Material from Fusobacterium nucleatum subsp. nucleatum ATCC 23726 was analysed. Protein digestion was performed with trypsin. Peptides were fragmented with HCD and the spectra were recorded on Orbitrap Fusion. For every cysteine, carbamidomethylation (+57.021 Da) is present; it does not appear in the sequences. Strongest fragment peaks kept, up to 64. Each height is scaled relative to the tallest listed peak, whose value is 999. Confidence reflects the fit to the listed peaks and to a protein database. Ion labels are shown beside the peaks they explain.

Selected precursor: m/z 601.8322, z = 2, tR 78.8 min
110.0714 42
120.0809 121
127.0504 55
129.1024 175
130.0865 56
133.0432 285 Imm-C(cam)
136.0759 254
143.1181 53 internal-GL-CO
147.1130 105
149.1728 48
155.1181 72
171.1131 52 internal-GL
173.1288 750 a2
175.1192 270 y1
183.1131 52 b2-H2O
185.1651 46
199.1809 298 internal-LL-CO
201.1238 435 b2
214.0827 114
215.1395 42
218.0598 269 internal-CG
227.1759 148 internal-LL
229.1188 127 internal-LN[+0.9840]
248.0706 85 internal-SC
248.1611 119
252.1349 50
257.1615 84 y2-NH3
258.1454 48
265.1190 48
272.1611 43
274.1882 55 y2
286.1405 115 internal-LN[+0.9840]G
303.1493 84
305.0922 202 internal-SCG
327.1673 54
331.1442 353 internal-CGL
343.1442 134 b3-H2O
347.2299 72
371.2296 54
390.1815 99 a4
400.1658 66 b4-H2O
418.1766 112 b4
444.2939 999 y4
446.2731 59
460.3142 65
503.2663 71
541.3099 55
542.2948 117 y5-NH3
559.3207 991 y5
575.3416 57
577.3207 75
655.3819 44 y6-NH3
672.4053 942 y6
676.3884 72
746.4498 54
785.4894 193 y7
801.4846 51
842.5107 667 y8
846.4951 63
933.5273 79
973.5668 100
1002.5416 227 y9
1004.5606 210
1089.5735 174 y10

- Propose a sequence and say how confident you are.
  LSCGLLN[+0.9840]GIVR
Estimated probability: 0.99